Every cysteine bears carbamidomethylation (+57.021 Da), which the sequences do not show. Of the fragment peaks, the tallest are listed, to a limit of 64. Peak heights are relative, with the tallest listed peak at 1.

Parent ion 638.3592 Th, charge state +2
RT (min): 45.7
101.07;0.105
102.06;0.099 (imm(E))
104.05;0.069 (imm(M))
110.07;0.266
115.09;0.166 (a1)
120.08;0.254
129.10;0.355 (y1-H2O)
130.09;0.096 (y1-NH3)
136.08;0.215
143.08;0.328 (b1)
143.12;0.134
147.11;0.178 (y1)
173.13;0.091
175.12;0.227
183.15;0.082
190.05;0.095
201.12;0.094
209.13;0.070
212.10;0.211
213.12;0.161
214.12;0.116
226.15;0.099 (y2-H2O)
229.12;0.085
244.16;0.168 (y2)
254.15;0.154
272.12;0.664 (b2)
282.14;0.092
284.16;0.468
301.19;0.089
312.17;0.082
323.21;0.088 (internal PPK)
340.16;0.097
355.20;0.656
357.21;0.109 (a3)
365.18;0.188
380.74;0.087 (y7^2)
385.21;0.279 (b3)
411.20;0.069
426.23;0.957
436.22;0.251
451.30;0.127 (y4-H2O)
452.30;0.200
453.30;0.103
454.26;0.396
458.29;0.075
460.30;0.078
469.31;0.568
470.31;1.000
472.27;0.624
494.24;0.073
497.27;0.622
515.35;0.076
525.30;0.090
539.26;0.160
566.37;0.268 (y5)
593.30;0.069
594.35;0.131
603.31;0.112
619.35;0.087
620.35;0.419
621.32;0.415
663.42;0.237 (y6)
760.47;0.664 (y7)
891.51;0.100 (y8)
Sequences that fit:
1) (carb)-VEIMPPPPKPK, almost certain
Modified residues: carbamylation on the N-terminus | Molecular formula: C59H98N14O15S | Monoisotopic mass: 1274.7057 Da | Protein: Lipoamide acyltransferase component of branched-chain alpha-keto acid dehydrogenase complex, mitochondrial (DBT, P11182) | Residues: 223-233 | Protein's organism: Homo sapiens | Observed mass: 1274.704 Da | Order not fixed by the main ion series: P7-K9

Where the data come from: organism=Homo sapiens. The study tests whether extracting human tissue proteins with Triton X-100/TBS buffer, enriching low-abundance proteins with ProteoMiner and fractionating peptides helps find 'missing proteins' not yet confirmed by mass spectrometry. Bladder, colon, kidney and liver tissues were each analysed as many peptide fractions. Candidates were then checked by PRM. Experimental condition: material: liver tissue; method: LC-MS/MS, Q Exactive HF. Digestion: trypsin. These are HCD spectra.